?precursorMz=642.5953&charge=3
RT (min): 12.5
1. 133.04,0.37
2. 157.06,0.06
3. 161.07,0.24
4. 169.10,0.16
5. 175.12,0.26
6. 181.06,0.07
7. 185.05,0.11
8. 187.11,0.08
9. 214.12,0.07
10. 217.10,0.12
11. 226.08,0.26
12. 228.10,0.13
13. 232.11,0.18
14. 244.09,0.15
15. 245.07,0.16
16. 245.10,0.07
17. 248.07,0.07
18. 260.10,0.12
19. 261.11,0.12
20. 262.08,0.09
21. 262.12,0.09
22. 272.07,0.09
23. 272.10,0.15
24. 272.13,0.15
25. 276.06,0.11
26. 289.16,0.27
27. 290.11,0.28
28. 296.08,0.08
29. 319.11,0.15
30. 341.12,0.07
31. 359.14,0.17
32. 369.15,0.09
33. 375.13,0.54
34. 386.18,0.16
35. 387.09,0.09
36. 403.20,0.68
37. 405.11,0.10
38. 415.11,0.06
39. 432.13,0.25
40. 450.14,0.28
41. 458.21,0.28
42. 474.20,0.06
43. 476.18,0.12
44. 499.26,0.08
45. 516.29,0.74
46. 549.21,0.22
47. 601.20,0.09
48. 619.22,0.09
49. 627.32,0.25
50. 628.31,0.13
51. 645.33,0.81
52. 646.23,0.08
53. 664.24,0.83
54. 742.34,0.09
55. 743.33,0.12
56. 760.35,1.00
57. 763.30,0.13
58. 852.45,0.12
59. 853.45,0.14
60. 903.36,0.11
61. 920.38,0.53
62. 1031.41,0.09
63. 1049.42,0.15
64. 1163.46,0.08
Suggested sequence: [Carbamidomethyl]-MTC[Carbamidomethyl]VDVNEC[Carbamidomethyl]DELNNR
P(correct): 70%
Neutral mass: 1924.764 Da
Fragment assignments: 175.12 y(1) | 289.16 y(2) | 403.20 y(3) | 516.29 y(4) | 645.33 y(5) | 760.35 y(6) | 920.38 y(7) | 1049.42 y(8) | 1163.46 y(9) | 290.11 b(2) | 450.14 b(3) | 549.21 b(4) | 664.24 b(5) | 763.30 b(6) | 272.13 y(2)-NH3 | 386.18 y(3)-NH3 | 499.26 y(4)-NH3 | 627.32 y(5)-H2O | 742.34 y(6)-H2O | 743.33 y(6)-NH3 | 903.36 y(7)-NH3 | 1031.41 y(8)-H2O | 272.10 b(2)-H2O | 432.13 b(3)-H2O | 646.23 b(5)-H2O | 161.07 a(1) | 262.12 a(2) | 214.12 VN internal | 226.08 NE-H2O internal | 232.11 C[Carbamidomethyl]V-CO internal | 244.09 NE internal | 245.07 DE internal | 248.07 C[Carbamidomethyl]D-CO internal | 260.10 C[Carbamidomethyl]V internal | 262.08 TC[Carbamidomethyl] internal | 276.06 C[Carbamidomethyl]D internal | 375.13 C[Carbamidomethyl]VD internal | 387.09 EC[Carbamidomethyl]D-H2O internal | 405.11 EC[Carbamidomethyl]D internal | 474.20 C[Carbamidomethyl]VDV internal | 476.18 TC[Carbamidomethyl]VD internal | 133.04 imm(C(cam))

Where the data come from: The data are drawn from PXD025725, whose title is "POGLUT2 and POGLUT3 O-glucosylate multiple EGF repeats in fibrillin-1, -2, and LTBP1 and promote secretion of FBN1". This one is from Homo sapiens. Proteins were cut into peptides with trypsin. The fragmentation method was HCD, and the measurements were made on Q Exactive.